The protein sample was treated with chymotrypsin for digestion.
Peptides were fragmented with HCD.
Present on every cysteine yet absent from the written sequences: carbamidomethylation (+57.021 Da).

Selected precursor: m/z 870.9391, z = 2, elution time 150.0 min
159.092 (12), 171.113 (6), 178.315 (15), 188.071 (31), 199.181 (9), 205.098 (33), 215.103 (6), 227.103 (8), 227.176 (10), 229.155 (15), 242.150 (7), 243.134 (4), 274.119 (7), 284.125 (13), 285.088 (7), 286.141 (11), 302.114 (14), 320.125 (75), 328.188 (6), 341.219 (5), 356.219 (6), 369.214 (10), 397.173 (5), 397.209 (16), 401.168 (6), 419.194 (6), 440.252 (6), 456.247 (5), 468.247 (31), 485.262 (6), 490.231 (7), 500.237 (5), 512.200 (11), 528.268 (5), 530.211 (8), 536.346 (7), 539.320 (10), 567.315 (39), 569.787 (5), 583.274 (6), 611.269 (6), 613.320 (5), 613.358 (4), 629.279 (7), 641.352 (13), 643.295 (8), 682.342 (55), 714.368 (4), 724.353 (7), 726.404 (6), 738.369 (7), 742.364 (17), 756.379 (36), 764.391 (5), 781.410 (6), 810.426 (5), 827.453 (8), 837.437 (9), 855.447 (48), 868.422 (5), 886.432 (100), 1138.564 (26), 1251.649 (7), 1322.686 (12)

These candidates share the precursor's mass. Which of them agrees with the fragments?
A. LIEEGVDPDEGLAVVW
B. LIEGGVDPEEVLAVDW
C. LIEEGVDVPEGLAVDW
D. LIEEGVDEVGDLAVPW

The answer is C, LIEEGVDVPEGLAVDW. Matched b and y ions stand at 6 for A, 10 for B, 14 for C and 6 for D.

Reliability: 99%
Peak identities: 159.09 imm W | 171.11 GL internal | 199.18 a2+ | 205.10 y1+ | 215.10 VD internal | 227.10 PE internal | 227.18 b2+ | 242.15 GLA internal | 243.13 IE internal | 284.13 PEG internal | 286.14 EGV internal | 302.11 y2-H2O+ | 320.13 y2+ | 341.22 GLAV internal | 356.22 b3+ | 397.21 PEGL internal | 401.17 EGVD internal | 419.19 y3+ | 468.25 PEGLA internal | 485.26 b4+ | 490.23 y4+ | 567.32 PEGLAV internal | 613.36 a6+ | 641.35 b6+ | 738.37 b7-H2O+ | 756.38 b7+ | 827.45 a8+ | 837.44 b8-H2O+ | 855.45 b8+ | 868.42 y8-H2O+ | 886.43 y8+ | 1138.56 b11+ | 1251.65 b12+ | 1322.69 b13+